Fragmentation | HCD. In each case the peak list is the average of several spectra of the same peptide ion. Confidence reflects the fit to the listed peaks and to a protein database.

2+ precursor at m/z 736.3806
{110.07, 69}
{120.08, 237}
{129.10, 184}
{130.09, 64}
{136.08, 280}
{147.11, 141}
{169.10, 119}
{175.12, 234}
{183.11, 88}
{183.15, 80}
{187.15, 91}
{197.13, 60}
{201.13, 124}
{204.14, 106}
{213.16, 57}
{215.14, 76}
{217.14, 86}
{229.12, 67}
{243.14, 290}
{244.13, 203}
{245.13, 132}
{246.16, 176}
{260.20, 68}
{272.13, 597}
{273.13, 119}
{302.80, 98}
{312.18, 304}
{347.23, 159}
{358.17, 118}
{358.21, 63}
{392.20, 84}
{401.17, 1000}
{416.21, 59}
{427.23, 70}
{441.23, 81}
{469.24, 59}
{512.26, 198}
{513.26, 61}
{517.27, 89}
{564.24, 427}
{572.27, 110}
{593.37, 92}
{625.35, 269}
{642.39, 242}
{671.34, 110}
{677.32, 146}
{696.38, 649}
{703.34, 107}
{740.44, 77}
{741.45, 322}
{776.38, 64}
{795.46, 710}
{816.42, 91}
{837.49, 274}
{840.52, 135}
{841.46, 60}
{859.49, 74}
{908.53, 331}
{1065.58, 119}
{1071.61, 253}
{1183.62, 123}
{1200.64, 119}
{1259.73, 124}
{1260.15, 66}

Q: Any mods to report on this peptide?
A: Yes. To be listed: carbamylation on the N-terminus.

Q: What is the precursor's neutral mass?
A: 1470.747 Da, which is the difference m/z − 1.00728 multiplied by 2.

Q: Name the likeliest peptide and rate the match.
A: (carb)-DLEYLVALAEHR (confident)

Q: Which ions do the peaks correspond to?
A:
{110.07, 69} [imm H]
{120.08, 237} [n/a]
{129.10, 184} [n/a]
{130.09, 64} [n/a]
{136.08, 280} [imm Y]
{147.11, 141} [n/a]
{169.10, 119} [n/a]
{175.12, 234} [y1]
{183.11, 88} [n/a]
{183.15, 80} [n/a]
{187.15, 91} [n/a]
{197.13, 60} [n/a]
{201.13, 124} [n/a]
{204.14, 106} [n/a]
{213.16, 57} [internal LV]
{215.14, 76} [internal LE-CO]
{217.14, 86} [n/a]
{229.12, 67} [n/a]
{243.14, 290} [internal LE]
{244.13, 203} [a2]
{245.13, 132} [n/a]
{246.16, 176} [n/a]
{260.20, 68} [n/a]
{272.13, 597} [b2]
{273.13, 119} [b2 iso1]
{302.80, 98} [n/a]
{312.18, 304} [y2]
{347.23, 159} [n/a]
{358.17, 118} [n/a]
{358.21, 63} [n/a]
{392.20, 84} [n/a]
{401.17, 1000} [b3]
{416.21, 59} [n/a]
{427.23, 70} [n/a]
{441.23, 81} [y3]
{469.24, 59} [n/a]
{512.26, 198} [y4]
{513.26, 61} [n/a]
{517.27, 89} [n/a]
{564.24, 427} [b4]
{572.27, 110} [n/a]
{593.37, 92} [n/a]
{625.35, 269} [y5]
{642.39, 242} [n/a]
{671.34, 110} [n/a]
{677.32, 146} [b5]
{696.38, 649} [y6]
{703.34, 107} [n/a]
{740.44, 77} [n/a]
{741.45, 322} [n/a]
{776.38, 64} [b6]
{795.46, 710} [y7]
{816.42, 91} [n/a]
{837.49, 274} [n/a]
{840.52, 135} [n/a]
{841.46, 60} [n/a]
{859.49, 74} [n/a]
{908.53, 331} [y8]
{1065.58, 119} [n/a]
{1071.61, 253} [y9]
{1183.62, 123} [y10-NH3]
{1200.64, 119} [y10]
{1259.73, 124} [n/a]
{1260.15, 66} [n/a]

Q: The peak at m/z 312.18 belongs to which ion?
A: The signal at m/z 312.18 is annotated y2: the last 2 residues (HR), charge 1+.